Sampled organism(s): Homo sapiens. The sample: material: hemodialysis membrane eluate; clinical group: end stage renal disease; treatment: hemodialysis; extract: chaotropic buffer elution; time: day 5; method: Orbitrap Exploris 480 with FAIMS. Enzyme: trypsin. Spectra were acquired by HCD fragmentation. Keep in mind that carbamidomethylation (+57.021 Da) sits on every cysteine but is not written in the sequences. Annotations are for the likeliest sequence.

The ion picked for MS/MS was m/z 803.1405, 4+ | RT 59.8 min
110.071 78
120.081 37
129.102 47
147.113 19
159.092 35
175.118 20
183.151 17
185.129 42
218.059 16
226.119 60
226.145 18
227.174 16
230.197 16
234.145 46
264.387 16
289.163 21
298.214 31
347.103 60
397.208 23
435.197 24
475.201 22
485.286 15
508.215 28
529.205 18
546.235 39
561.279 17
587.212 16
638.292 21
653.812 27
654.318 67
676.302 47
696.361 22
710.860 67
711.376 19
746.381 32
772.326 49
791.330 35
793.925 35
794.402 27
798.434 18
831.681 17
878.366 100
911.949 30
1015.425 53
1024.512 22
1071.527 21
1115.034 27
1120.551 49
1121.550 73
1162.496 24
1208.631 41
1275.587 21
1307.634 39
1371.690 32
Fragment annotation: 175.118 (y1) | 289.163 (y2) | 676.302 (y6) | 791.330 (y7) | 878.366 (y8) | 1015.425 (y9) | 508.215 (y9 2+) | 1162.496 (y10) | 1275.587 (y11) | 638.292 (y11 2+) | 218.059 (b2) | 347.103 (b3) | 475.201 (b4) | 546.235 (b5) | 772.326 (b7) | 435.197 (b8 2+) | 529.205 (b5-NH3) | 227.174 (internal-LI) | 110.071 (H immonium) | 120.081 (F immonium)
Likeliest peptide: CGEKAPEPISTQSHSVLILFHSDNSGENR
Chance of being right: 99%
Modified residues: only the fixed ones | Monoisotopic mass: 3208.5207 Da | Matched intensity: 40% | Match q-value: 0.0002 | Species: Homo sapiens | Precursor neutral mass: 3208.533 Da | Cleavage: one end was not made by the enzyme | Order taken from the database: C1-G2, P6-E7, I9-I18, N24-E27